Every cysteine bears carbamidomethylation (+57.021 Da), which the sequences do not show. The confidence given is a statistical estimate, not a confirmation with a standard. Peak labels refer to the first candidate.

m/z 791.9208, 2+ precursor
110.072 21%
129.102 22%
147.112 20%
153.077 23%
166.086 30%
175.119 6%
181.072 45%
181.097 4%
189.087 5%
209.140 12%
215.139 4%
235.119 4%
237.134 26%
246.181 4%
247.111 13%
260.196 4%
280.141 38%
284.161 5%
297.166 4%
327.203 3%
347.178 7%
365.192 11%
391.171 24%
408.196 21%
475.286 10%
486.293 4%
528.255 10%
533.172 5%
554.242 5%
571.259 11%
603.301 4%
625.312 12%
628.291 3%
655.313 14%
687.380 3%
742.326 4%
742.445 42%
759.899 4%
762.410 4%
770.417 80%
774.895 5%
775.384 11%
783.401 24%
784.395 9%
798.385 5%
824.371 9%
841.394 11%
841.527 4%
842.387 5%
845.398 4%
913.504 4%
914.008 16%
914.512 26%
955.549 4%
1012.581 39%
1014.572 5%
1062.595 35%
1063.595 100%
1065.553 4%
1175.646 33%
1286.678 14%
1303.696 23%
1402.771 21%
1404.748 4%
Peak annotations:
110.072 H immonium
129.102 y1-H2O
147.112 y1
153.077 a1
181.072 b1
246.181 y2
280.141 b2
391.171 b3-NH3
408.196 b3
475.286 y5
554.242 b4-NH3
571.259 b4
628.291 b5
742.326 b6
742.445 y8
783.401 precursor-NH3 2+
824.371 b7-NH3
841.394 b7
955.549 y10
1012.581 y11
1175.646 y12
1286.678 y13-NH3
1303.696 y13
1402.771 y14
Assignment: [+43.0058]-HVQYGNVPAVSAAVK
Confidence: 99%
Intensity explained: 48%
Cleavages seen: 10 of 14
Species: Homo sapiens
Precursor neutral mass: 1581.827 Da
Order not shown by the fragments: P8-V10, S11-A13

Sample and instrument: Organism of origin: Homo sapiens. Recorded for this sample: strain: U2OS; treatment: hydroxyurea; time: 24 h; extract: His10-SUMO-2 conjugate purification (denaturing). Enzyme: trypsin. Tandem mass spectra were obtained by HCD.